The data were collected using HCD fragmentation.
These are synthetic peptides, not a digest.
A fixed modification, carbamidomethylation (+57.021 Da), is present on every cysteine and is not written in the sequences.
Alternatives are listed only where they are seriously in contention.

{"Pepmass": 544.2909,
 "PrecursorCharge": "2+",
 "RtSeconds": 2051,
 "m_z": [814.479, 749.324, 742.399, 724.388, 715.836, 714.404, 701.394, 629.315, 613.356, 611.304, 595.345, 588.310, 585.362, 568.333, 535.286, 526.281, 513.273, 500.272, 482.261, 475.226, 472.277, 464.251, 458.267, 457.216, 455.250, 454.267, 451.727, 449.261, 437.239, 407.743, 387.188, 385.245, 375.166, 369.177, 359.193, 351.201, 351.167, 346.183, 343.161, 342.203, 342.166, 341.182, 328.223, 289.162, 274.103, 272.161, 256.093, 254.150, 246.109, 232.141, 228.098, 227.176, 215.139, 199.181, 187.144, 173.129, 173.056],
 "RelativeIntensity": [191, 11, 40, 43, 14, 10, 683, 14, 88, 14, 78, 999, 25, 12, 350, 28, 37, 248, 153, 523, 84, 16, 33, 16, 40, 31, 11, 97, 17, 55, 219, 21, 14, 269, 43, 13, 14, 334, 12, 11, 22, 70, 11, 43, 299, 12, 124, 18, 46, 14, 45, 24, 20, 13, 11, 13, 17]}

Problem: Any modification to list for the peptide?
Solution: No, none.

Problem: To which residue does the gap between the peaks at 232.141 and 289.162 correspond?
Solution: The difference is 57.021, which corresponds to glycine (G), residue mass 57.021.

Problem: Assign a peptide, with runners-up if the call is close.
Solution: DGTLLLEGGGR - confident

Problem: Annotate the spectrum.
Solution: 173.056: b2, 187.144: internal-TL-CO, 199.181: internal-LL-CO, 215.139: internal-TL, 227.176: internal-LL, 232.141: y2, 246.109: a3, 254.150: internal-GTL-H2O, 256.093: b3-H2O, 272.161: internal-GTL, 274.103: b3, 289.162: y3, 328.223: internal-TLL, 346.183: y4, 351.201: y7++, 359.193: a4, 369.177: b4-H2O, 385.245: internal-GTLL, 387.188: b4, 407.743: y8++, 449.261: y9-H2O++, 457.216: y5-H2O, 458.267: y9++, 472.277: a5, 475.226: y5, 482.261: b5-H2O, 500.272: b5, 535.286: precursor-H2O++, 585.362: a6, 588.310: y6, 595.345: b6-H2O, 613.356: b6, 701.394: y7, 714.404: a7, 724.388: b7-H2O, 742.399: b7, 814.479: y8

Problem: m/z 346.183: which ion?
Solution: Assignment for m/z 346.183: y4, i.e. the last 4 residues (GGGR), charge 1+.

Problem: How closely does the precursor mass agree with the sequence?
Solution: theoretical_mz=544.2907; error=+0.3 ppm.